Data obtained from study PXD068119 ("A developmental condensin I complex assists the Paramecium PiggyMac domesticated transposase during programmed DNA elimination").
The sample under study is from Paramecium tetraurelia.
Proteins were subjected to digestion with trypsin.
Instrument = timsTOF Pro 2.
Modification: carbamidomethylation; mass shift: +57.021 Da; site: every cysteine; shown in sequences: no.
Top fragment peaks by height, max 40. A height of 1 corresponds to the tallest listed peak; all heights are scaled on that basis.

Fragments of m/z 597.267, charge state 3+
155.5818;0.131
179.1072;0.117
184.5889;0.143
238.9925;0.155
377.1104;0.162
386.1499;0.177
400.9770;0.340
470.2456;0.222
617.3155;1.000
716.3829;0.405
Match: CPQCQANNTVFSHAR (0.90)
Molecular formula: C72H112N26O24S2 | Monoisotopic mass: 1788.7784 Da | Bond coverage: 4 of 14 | Protein: 40S ribosomal protein S27 (GSPATT00014084001, A0BEL6) | Order not shown by the fragments: C1-Q3, C4-T9, S12-R15
Peak labels:
m/z 470.25: y4
m/z 617.32: y5
m/z 716.38: y6
m/z 386.15: b3